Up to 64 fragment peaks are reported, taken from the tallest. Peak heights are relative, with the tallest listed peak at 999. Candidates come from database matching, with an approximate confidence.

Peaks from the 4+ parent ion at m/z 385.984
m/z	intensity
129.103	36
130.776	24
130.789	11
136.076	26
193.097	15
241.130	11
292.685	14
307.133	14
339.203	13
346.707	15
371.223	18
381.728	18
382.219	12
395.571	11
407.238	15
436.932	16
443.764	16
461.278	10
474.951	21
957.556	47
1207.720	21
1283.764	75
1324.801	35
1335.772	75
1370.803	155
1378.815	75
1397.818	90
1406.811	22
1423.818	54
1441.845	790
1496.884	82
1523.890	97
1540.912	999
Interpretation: TRIGRAGTVRRQAV
Reliability: strong
Not ruled out: none close
Modifications: none; Elemental formula: C63H117N27O18; Explained intensity: 45%; Backbone bonds with an ion: 4 of 13; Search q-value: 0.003; Protein: Small ribosomal subunit protein uS7 (RPS5, P46782); Location: 126-139; Precursor neutral mass: 1539.907 Da
Explained peaks:
- 443.76: y8++
- 957.56: y9 +A
- 1283.76: y12 +IGR
- 292.69: b5++
- 407.24: b8++ +AGT
- 241.13: b2-NH3
- 1207.72: b11-NH3
- 1335.77: b12-NH3
- 1406.81: b13-NH3
- 381.73: p-NH3++++
- 1540.91: p

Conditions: The sample was obtained from Homo sapiens. The sample: material: leukemic blasts; clinical group: acute myeloid leukemia; extract: MHC class I peptides. Digestion enzyme: none used. Note that the instrument was Q Exactive HF.